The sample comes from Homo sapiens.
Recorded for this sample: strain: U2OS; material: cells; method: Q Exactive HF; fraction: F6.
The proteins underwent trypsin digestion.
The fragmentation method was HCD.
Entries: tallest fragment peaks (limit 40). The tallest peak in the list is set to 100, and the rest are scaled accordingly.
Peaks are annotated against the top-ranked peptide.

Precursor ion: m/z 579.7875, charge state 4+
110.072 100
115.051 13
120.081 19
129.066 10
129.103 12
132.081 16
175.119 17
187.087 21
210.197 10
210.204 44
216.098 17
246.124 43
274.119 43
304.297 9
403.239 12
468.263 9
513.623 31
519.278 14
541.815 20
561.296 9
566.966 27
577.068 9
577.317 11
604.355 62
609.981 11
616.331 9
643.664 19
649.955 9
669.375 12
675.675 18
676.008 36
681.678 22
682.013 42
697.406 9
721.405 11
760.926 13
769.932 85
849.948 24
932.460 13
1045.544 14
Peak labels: [(175.12, "y1"), (604.36, "y10++"), (403.24, "y10+++"), (721.41, "y12++"), (769.93, "y13++"), (513.62, "y13+++"), (849.95, "y14++"), (566.97, "y14+++"), (609.98, "y15+++"), (643.66, "y16+++"), (681.68, "y17+++"), (274.12, "b2"), (669.38, "y11-NH3++"), (760.93, "y13-H2O++"), (246.12, "a2"), (216.10, "int. NT"), (120.08, "Imm-F"), (682.01, "y17+++ 13C")]
Best hit: SWNTEC[Carbamidomethyl]PSFPGERPLQVRR
Match confidence: 0.90
Modified residues: carbamidomethylation on C6
Elemental formula: C100H154N32O30S
Calculated mass: 2315.1229 Da
Error: -0.9 ppm
Explained intensity: 55%
Bonds covered: 8 of 18
Protein: DNA repair-scaffolding protein (SPIDR, Q14159)
Protein positions: 15-33
Organism: Homo sapiens
Order not shown by the fragments: S1-W2, S8-F9, P10-R18